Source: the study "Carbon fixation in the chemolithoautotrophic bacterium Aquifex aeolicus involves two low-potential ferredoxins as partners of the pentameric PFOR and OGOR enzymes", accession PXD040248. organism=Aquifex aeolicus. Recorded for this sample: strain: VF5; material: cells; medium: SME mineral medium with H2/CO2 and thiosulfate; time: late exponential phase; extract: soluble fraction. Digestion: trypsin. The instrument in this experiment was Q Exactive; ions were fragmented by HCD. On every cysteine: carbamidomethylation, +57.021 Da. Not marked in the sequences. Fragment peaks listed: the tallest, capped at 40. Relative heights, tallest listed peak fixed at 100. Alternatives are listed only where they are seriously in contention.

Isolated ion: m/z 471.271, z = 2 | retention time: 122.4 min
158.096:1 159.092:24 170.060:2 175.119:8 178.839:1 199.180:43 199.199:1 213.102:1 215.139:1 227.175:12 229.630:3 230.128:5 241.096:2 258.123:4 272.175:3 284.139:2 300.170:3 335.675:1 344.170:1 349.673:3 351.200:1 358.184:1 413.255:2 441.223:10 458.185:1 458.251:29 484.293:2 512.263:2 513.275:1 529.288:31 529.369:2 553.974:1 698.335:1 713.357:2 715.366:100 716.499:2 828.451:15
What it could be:
1. ILWAPWR	0.99
PTMs: none
Share of listed intensity explained: 93%
Protein: HIT domain-containing protein (ENJ61_01150, A0A7C5Q1W3)
Organism: Aquifex aeolicus
Measured neutral mass: 940.527 Da
Residues whose order the peaks leave open: P5-W6
Ion assignments:
159.092  imm(W)
175.119  y1
199.180  a2
227.175  b2
230.128  int WA-CO
258.123  int WA
272.175  int LW-CO
284.139  int PW
300.170  int LW
344.170  y2-NH3
349.673  y5-NH3 2+
358.184  y5 2+
413.255  b3
441.223  y3-NH3
458.251  y3
484.293  b4
512.263  y4-NH3
529.288  y4
698.335  y5-NH3
715.366  y5
828.451  y6